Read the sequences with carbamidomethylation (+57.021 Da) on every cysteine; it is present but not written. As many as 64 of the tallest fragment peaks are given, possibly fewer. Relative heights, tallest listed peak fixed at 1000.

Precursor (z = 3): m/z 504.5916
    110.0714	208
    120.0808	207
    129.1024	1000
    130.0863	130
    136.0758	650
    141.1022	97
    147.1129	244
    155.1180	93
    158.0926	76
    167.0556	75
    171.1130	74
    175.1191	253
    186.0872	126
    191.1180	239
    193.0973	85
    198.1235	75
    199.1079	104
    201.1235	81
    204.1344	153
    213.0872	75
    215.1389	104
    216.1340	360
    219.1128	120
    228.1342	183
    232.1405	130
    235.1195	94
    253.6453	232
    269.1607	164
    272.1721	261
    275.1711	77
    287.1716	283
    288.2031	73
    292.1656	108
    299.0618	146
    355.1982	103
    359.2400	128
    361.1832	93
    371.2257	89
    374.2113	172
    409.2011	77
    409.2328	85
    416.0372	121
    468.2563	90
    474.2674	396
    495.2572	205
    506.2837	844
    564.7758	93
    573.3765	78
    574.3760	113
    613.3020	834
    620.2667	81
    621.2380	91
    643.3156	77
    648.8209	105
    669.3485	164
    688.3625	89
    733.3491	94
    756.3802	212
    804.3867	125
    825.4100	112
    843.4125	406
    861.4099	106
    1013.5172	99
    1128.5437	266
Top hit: SKAPN[Deamidated]GLSSYPHPR (confidence 98%)
PTMs: deamidation on N5
Chemical formula: C66H102N20O21
Monoisotopic mass: 1510.7528 Da
Precursor error: +0.1 ppm
Cleavages seen: 8 of 13
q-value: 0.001
Precursor neutral mass: 1510.753 Da
Assigned peaks: 175.1191 -> y1 | 272.1721 -> y2 | 409.2328 -> y3 | 506.2837 -> y4 | 253.6453 -> y4++ | 1013.5172 -> y9 | 1128.5437 -> y10 | 564.7758 -> y10++ | 613.3020 -> y11++ | 409.2011 -> y11+++ | 648.8209 -> y12++ | 216.1340 -> b2 | 287.1716 -> b3 | 158.0926 -> y1-NH3 | 198.1235 -> b2-H2O | 199.1079 -> b2-NH3 | 269.1607 -> b3-H2O | 825.4100 -> b9-H2O | 756.3802 -> precursor++ | 171.1130 -> int GL | 201.1235 -> int LS | 213.0872 -> int PN[Deamidated] | 235.1195 -> int PH | 110.0714 -> imm. H | 136.0758 -> imm. Y

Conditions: Proteins were digested with trypsin. The mass spectrometer used was Orbitrap Exploris 480, with HCD as the fragmentation method.